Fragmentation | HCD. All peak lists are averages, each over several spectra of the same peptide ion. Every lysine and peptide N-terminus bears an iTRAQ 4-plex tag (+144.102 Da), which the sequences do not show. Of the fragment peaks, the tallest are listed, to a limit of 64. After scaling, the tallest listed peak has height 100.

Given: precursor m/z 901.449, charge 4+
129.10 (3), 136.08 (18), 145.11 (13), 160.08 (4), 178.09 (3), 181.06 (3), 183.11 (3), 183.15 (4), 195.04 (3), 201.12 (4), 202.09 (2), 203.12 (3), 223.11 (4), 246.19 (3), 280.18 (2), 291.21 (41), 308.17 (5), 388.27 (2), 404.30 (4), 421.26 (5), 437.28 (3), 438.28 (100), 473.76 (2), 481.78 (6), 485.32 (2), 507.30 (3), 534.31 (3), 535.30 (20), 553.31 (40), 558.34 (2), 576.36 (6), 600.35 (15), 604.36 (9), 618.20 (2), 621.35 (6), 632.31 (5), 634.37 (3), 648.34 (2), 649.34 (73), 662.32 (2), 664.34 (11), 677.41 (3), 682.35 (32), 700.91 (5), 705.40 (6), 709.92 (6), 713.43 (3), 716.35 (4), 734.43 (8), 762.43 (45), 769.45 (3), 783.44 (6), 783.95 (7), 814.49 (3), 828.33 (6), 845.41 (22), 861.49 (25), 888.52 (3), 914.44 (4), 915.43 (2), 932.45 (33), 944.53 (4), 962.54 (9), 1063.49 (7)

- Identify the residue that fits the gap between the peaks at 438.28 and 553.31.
  A gap of 115.03 fits aspartate (D), residue mass 115.03.

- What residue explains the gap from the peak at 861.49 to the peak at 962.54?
  The residue mass of threonine (T) is 101.05, which matches the gap of 101.05.

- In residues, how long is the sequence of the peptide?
  27 amino acid residues.

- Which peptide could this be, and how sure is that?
  YINNLVTPSKFPLSGENDDFMSYEDFK
Match confidence: 0.99
Next best: -

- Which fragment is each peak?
  291.21 = y1, 438.28 = y2, 553.31 = y3, 682.35 = y4, 845.41 = y5, 932.45 = y6, 1063.49 = y7, 308.17 = b1, 421.26 = b2, 535.30 = b3, 649.34 = b4, 762.43 = b5, 861.49 = b6, 962.54 = b7, 709.92 = b10^2, 783.44 = b11^2, 888.52 = b13^2, 664.34 = y4-H2O, 914.44 = y6-H2O, 632.31 = b4-NH3, 944.53 = b7-H2O, 700.91 = b10-H2O^2, 280.18 = a1, 507.30 = a3, 621.35 = a4, 734.43 = a5, 183.11 = int. VT-H2O, 201.12 = int. VT, 558.34 = int. TPSK, 604.36 = int. PSKF, 814.49 = int. PSKFPL, 136.08 = immonium Y, 145.11 = whole tag, 783.95 = b11^2+i, 915.43 = y6-H2O+i

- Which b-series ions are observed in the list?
  b1, b2, b3, b4, b5, b6, b7, b10, b11 and b13.

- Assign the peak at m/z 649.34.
  The m/z 649.34 peak is b4, meaning the first 4 residues (YINN), charge 1+.

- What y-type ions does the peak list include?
  y1, y2, y3, y4, y5, y6 and y7.